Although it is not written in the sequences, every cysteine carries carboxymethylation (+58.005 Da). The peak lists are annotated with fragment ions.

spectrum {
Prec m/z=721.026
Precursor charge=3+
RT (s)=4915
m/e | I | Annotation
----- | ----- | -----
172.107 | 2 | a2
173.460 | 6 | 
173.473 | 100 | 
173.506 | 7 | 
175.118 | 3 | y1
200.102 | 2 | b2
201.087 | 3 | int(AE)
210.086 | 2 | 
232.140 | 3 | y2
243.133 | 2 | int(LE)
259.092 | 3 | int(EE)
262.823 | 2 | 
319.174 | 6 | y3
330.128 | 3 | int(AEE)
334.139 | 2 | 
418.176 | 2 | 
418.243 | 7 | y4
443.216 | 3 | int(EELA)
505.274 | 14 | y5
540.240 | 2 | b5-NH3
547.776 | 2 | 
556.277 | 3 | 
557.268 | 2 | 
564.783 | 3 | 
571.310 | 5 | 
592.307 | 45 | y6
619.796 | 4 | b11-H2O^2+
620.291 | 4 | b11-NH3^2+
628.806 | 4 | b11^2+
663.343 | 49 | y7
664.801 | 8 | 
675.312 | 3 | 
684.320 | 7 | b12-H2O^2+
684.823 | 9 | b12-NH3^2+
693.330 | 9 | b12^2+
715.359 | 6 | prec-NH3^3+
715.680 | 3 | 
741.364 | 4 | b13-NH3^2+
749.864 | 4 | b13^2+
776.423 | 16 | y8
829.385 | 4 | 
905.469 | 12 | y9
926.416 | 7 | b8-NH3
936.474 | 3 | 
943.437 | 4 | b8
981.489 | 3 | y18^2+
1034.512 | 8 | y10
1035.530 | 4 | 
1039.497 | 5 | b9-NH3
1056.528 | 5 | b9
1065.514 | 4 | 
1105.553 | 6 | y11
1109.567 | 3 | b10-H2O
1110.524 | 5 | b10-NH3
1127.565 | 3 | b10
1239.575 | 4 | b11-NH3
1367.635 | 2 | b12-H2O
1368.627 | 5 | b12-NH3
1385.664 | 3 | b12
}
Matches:
1. QADLEKEELAEELASSVSGR: confident
Mods: none; Chemical formula: C89H149N25O37; Explained intensity: 64%

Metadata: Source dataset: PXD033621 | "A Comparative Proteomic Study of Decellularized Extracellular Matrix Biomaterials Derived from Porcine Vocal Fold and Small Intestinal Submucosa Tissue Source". The biological material was derived from Sus scrofa. The sample: material: small intestinal submucosa; treatment: decellularized (commercial). Enzyme used for proteolysis: trypsin. MS instrument: Orbitrap Fusion.